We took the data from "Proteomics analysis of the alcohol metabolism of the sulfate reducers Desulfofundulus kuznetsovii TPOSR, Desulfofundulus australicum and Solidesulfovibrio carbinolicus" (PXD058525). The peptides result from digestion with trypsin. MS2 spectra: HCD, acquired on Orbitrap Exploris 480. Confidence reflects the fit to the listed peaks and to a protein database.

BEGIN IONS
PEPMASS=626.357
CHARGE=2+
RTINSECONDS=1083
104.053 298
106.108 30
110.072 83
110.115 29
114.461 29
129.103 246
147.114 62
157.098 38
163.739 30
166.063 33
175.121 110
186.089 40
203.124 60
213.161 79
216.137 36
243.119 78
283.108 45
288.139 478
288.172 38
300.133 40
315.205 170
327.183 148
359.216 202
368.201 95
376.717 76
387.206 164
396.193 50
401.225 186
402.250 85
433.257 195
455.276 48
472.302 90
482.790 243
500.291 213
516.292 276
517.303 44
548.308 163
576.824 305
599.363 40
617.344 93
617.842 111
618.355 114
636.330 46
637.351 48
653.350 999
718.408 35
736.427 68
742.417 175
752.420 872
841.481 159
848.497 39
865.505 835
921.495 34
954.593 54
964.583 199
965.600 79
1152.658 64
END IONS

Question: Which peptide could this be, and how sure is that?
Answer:
1) VGMVLVHNGVAR (confident, 99%)

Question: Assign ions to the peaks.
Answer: 653.350 (y6); 752.420 (y7); 865.505 (y8); 288.139 (b3); 576.824 (y11^2); 104.053 (imm(M)); 516.292 (y5); 129.103 (a2); 482.790 (y9^2); 500.291 (b5); 359.216 (a4); 964.583 (y9); 433.257 (y8^2); 401.225 (internal-GMVL); 387.206 (b4); 548.308 (y10^2); 327.183 (y6^2); 617.842 (parent-NH3^2); 175.121 (y1); 368.201 (y7-NH3^2); 617.344 (parent-H2O^2); 472.302 (a5); 402.250 (y4); 110.072 (imm(H)); 213.161 (internal-VL); 376.717 (y7^2); 736.427 (b7); 636.330 (y6-NH3); 599.363 (b6); 157.098 (b2); 718.408 (b7-H2O)
Probably mixed in: QGNIVAEVQPAK/2 at m/z 627.35, with 147.114 (y1); 186.089 (b2); 300.133 (b3); 315.205 (y3); 742.417 (y7); 841.481 (y8)